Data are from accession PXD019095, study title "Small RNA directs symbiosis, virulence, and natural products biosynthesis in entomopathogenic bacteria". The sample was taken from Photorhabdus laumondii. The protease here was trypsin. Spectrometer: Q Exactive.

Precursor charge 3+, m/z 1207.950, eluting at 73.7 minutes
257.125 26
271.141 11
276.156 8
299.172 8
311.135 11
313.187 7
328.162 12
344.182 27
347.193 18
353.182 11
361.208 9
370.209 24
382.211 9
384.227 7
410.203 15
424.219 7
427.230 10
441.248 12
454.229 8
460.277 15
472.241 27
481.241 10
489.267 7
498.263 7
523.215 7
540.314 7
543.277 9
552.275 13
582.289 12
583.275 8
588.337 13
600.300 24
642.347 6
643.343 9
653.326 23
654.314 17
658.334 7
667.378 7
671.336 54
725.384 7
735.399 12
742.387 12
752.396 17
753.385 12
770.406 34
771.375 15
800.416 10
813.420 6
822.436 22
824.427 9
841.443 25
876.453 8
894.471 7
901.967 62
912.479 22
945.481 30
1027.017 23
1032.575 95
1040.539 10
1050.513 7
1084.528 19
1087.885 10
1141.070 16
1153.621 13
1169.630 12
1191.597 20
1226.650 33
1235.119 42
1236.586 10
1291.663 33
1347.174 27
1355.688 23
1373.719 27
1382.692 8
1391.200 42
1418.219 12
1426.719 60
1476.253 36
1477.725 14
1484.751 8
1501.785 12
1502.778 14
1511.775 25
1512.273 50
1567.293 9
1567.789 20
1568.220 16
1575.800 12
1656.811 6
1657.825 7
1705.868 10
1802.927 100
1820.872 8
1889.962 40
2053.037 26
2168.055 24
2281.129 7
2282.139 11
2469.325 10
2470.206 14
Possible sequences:
1) TEIQQAVAAQLSTLDYSPGFQFGHPLSFQLAEK, probability 0.99
PTMs: none
Monoisotopic mass: 3620.8151 Da
Intensity explained: 84%
Cleavages seen: 27 of 32
From protein: Aminotransferase class III-fold pyridoxal phosphate-dependent enzyme (GPY51_20275, A0A6L9JP25)
Residues: 65-97
Taxon: Photorhabdus laumondii
Neutral mass: 3620.828 Da
Order not shown by the fragments: T1-I3, G19-F20, P25-L26, E32-K33
What each peak is:
ion	m/z
y16	1802.927
y9	1032.575
y16^2	901.967
y26^2	1426.719
b6	671.336
y28^2 isotope	1512.273
y25^2	1391.200
y22^2	1235.119
y17	1889.962
y27^2	1476.253
b7	770.406
y23^2	1291.663
y11	1226.650
y17^2	945.481
b4	472.241
y12	1373.719
y24-NH3^2	1347.174
b3	344.182
y18	2053.037
int QQ	257.125
b8	841.443
y28^2	1511.775
b5	600.300
y19	2168.055
int IQQ	370.209
b6-H2O	653.326
y24^2	1355.688
y18^2	1027.017
b9	912.479
y7	822.436
y21^2	1191.597
y29-NH3^2 isotope	1567.789
y19^2	1084.528
y3	347.193
b6-NH3	654.314
b7-H2O	752.396
y20^2	1141.070
y4	460.277
y28-H2O^2	1502.778
y5	588.337
b11	1153.621
y6	735.399
b5-H2O	582.289
int IQQA	441.248
y26-NH3^2	1418.219
y29^2	1575.800
y13-H2O^2	742.387
y13	1501.785
int QQA	328.162
y10	1169.630
b7-NH3	753.385
int AAQ	271.141
y20 isotope	2282.139
b10	1040.539
y15	1705.868
int QQAV	427.230
y29-NH3^2	1567.293
a6	643.343
int QAV	299.172
y13-NH3	1484.751
b5-NH3	583.275
y25-NH3^2	1382.692
y2	276.156
b4-H2O	454.229
b9-H2O	894.471
y20	2281.129
int AQL	313.187
int AAQL	384.227